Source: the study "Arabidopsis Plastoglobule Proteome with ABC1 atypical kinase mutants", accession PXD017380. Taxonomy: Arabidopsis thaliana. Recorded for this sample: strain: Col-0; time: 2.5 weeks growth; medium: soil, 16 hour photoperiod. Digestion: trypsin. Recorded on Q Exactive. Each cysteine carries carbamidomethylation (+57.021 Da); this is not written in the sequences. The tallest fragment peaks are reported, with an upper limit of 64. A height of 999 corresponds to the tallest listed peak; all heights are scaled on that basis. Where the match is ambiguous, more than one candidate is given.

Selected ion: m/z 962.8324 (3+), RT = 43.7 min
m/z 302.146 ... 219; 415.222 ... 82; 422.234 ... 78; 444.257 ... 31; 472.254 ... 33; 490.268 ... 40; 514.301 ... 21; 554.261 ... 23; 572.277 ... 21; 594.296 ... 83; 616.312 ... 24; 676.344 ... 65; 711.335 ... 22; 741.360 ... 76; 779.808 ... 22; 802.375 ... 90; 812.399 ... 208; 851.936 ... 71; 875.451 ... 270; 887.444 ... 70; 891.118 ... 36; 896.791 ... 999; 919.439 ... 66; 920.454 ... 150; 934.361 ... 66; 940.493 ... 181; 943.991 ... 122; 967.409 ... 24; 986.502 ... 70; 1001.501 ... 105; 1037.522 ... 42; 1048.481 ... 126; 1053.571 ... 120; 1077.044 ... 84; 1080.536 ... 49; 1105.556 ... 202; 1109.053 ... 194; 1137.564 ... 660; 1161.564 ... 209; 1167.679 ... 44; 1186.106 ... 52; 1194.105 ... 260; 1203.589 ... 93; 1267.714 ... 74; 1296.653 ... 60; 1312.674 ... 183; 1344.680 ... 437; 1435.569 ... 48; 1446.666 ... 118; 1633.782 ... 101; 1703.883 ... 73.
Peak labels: {"594.30": "y5", "741.36": "y6", "812.40": "y7", "851.94": "y15^2", "887.44": "y16^2", "896.79": "y26^3", "940.49": "y8", "943.99": "y17^2", "1001.50": "y18^2", "1053.57": "y9", "1080.54": "y20^2", "1109.05": "y21^2", "1137.56": "y22^2", "1194.11": "y23^2", "1267.71": "y11", "1312.67": "y26-CH4SO^2", "1344.68": "y26^2"}
Putative IDs:
1. VVPGFLGGSADLASSNM(ox)TLLKAFGDFQK (confident, 99%)
Modifications: oxidation on M17; Elemental formula: C130H204N32O40S; Theoretical neutral mass: 2885.4633 Da; Precursor mass error: +4.2 ppm; Share of listed intensity explained: 59%; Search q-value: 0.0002; Order taken from the database: P3-F5, S9-A10, S14-M17, T18-L19, G24-K28